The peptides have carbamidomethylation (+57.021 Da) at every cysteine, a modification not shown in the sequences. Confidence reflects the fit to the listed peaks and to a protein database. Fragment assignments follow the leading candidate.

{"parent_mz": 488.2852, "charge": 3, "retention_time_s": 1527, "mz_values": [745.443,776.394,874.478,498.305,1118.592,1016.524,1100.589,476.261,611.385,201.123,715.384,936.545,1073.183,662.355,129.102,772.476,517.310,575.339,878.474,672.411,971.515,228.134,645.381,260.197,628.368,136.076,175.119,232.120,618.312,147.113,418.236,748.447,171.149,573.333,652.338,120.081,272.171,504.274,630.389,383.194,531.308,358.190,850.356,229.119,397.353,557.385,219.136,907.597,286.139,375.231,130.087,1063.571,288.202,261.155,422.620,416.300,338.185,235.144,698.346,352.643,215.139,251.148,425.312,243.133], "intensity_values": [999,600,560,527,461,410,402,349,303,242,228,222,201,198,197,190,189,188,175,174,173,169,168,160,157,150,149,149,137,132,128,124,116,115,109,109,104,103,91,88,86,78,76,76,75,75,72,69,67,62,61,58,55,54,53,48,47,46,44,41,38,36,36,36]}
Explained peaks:
y1	147.113
y5	531.308
y6	628.368
y7	715.384
b4	498.305
b5	611.385
b6	748.447
b7(2+)	418.236
b10	1118.592
y1-H2O	129.102
y1-NH3	130.087
b10-H2O	1100.589
internal-ADV	286.139
internal-PADV	383.194
Candidates, best first:
* RLIDLHSPADVVK	99%
Modifications: none | Elemental formula: C65H111N19O19 | Precursor error: +2.3 ppm | Explained intensity: 27% | Cleavages seen: 7 of 12 | From protein: Small ribosomal subunit protein uS10 domain-containing protein (CHLRE_16g660150v5, A0A2K3CTK0) | Location: 89-101 | Organism: Chlamydomonas reinhardtii | Neutral mass: 1461.834 Da | Order not fixed by the main ion series: R1-D4, A9-D10

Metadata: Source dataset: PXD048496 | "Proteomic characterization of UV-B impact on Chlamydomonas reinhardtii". Species: Chlamydomonas reinhardtii. Conditions of this sample: material: cells, membrane-enriched pellet; treatment: control (UV-B blocked); time: 16 h; medium: High Salt Medium. Proteolytic enzyme: trypsin. Spectra from Q Exactive HF.